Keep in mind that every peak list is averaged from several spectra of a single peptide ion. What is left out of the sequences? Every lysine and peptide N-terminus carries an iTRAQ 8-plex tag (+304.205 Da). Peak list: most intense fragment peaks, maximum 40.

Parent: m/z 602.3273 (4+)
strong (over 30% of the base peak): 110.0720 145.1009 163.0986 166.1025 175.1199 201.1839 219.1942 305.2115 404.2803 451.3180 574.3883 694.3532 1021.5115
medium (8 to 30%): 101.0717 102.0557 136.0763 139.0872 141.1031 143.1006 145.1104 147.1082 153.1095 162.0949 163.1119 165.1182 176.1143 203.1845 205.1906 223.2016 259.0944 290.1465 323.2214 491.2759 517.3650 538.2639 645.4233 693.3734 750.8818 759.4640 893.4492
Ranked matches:
#1 VLGANFDGSKN[+0.9840]GVFTDR, 0.99
PTMs: deamidation on N11; Elemental formula: C92[13C]14H168N28[15N]2O33; Monoisotopic mass: 2405.2800 Da; Explained intensity: 35%; Stretches of unproven order: G8-N11, G12-V13, F14-T15
Peak annotations: y1 at 175.1199 | y2 at 290.1465 | tag ion at 305.2115 | b1 at 404.2803 | b2 at 517.3650 | y4 at 538.2639 | b3 at 574.3883 | b4 at 645.4233 | y10++ at 693.3734 | y6 at 694.3532 | y11++ at 750.8818 | b5 at 759.4640

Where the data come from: The origin of the sample is Escherichia coli. Precursor fragmentation: HCD.